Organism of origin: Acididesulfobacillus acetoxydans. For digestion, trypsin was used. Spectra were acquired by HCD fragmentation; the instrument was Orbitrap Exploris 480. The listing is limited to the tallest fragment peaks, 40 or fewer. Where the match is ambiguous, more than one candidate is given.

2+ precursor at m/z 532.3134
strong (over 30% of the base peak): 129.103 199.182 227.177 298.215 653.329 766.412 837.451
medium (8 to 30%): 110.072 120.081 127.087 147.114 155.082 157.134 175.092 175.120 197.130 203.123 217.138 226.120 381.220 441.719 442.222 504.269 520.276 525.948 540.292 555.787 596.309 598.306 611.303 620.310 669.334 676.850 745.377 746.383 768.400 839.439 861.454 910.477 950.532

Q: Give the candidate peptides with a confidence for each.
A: LLAIGGGTYAK
Confidence: high

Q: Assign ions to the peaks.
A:
mz,ion
837.45,y9
653.33,y7
199.18,a2
227.18,b2
129.10,y1-H2O
298.22,b3
766.41,y8
950.53,y10
596.31,y6
147.11,y1
381.22,y3

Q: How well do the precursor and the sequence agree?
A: Calculation gives m/z 532.3109, hence an error of +4.6 ppm.

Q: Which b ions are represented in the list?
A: b2 and b3.

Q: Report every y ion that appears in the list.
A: y1, y3, y6, y7, y8, y9 and y10.